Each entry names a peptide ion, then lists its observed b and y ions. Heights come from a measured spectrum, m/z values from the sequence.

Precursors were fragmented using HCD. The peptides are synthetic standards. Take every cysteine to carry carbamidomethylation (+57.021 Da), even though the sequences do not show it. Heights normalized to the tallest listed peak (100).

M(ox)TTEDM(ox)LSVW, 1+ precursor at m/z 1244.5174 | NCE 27
249.090 26 b2
479.181 28 b4
594.208 74 b5
651.317 16 y5
741.243 97 b6
766.344 12 y6
854.327 100 b7
895.387 13 y7
941.359 60 b8
1040.427 56 b9

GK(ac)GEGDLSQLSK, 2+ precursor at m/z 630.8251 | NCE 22
147.113 4 y1
228.134 64 b2
234.145 14 y2
285.156 11 b3
347.229 7 y3
414.198 16 b4
471.220 2 b5
475.287 5 y4
517.262 2 y10 2+
562.320 13 y5
586.247 5 b6
602.314 8 y11 2+
675.404 9 y6
699.331 5 b7
786.363 2 b8
790.430 5 y7
847.452 31 y8
914.421 3 b9
976.495 12 y9
1027.505 9 b10
1033.516 100 y10
1114.537 4 b11

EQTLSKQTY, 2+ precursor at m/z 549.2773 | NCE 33
182.081 100 y1
258.108 46 b2
283.129 48 y2
344.187 32 b6 2+
359.156 15 b3
370.203 2 y6 2+
408.217 34 b7 2+
411.187 20 y3
420.727 1 y7 2+
472.240 2 b4
539.282 35 y4
626.314 93 y5
687.367 5 b6
739.398 28 y6
815.426 10 b7
840.446 49 y7
916.473 5 b8

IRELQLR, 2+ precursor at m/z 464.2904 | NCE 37
175.119 82 y1
265.176 7 y4 2+
270.192 15 b2
288.203 13 y2
320.692 5 b5 2+
399.235 43 b3
407.748 23 y6 2+
416.262 16 y3
512.319 33 b4
529.346 54 y4
640.378 88 b5
658.388 100 y5
753.462 20 b6

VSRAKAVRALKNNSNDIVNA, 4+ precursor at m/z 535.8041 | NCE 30
187.108 2 b2
204.098 17 y2
526.838 4 b10 2+
537.313 4 b15 3+
575.655 100 b16 3+
576.323 40 y16 3+
590.885 3 b11 2+
613.350 48 b17 3+
646.373 12 b18 3+
647.907 2 b12 2+
684.387 7 b19 3+
704.928 3 b13 2+
748.444 1 b14 2+
805.466 2 b15 2+
862.979 9 b16 2+
863.982 4 y16 2+
919.521 3 b17 2+

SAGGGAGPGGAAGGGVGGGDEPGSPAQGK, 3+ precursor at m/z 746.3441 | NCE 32
147.113 8 y1
159.076 5 b2
204.134 18 y2
216.098 3 b3
250.645 2 y5 2+
273.119 3 b4
330.141 2 b5
332.193 6 y3
371.198 46 y8 2+
401.178 6 b6
403.230 3 y4
500.283 56 y5
555.252 2 b8
587.315 8 y6
628.299 2 y14 2+
644.336 15 y7
669.295 3 b10
713.831 2 y17 2+
740.332 12 b11
741.389 100 y8
749.350 3 y18 2+
811.369 10 b12
870.432 11 y9
890.416 3 y22 2+
918.927 2 y23 2+
925.412 3 b14
982.434 23 b15
985.458 7 y10
1042.480 6 y11
1081.502 10 b16
1099.501 9 y12
1138.524 6 b17
1156.523 28 y13
1496.636 5 b21
1497.693 2 y18